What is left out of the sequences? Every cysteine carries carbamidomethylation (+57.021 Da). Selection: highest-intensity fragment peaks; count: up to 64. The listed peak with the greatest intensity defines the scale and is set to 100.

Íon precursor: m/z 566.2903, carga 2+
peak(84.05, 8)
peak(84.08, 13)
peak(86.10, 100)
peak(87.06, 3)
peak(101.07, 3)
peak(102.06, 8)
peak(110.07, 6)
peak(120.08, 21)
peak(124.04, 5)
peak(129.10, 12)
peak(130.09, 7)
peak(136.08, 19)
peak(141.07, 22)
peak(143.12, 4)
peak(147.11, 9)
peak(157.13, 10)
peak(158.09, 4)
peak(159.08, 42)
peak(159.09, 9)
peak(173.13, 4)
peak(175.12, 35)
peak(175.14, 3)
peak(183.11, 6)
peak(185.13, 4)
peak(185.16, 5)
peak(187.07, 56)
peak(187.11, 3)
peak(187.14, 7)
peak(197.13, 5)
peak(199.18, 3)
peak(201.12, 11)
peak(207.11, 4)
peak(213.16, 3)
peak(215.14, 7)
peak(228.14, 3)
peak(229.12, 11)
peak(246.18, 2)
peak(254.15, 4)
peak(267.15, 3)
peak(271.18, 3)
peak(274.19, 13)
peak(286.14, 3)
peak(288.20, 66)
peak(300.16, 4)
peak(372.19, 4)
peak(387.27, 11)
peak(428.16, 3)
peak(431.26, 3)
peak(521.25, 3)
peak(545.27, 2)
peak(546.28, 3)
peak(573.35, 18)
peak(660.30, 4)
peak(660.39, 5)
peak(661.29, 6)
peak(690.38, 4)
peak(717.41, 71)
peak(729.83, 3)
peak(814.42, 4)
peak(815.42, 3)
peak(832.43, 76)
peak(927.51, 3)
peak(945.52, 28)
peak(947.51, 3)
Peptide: GELDGSWLVR
Estimated confidence: fairly high, 90%
Also possible: nothing close
Modifications: none
Chemical formula: C50H78N14O16
Calculated monoisotopic mass: 1130.5720 Da
Mass error: -5.3 ppm
Bonds covered: 8 of 9
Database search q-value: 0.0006
Taxon: Sordaria macrospora
Neutral mass: 1130.566 Da
Fragment ions:
y1	175.12
y2	274.19
y3	387.27
y4	573.35
y5	660.39
y6	717.41
y7	832.43
y8	945.52
b2	187.07
b3	300.16
y1-NH3	158.09
y7-H2O	814.42
y8-H2O	927.51
a2	159.08
int(LV-CO)	185.16
int(LD-CO)	201.12
int(LV)	213.16
int(LD)	229.12
int(LDG)	286.14
immonium E-H2O	84.05
immonium L/I	86.10
immonium E	102.06
immonium W	159.09

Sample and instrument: Sample source (organism): Sordaria macrospora. Protein cleavage by trypsin. The mass spectrometer was Q Exactive HF. Where isotope peaks gave a fragment's charge, it was converted to its singly charged m/z.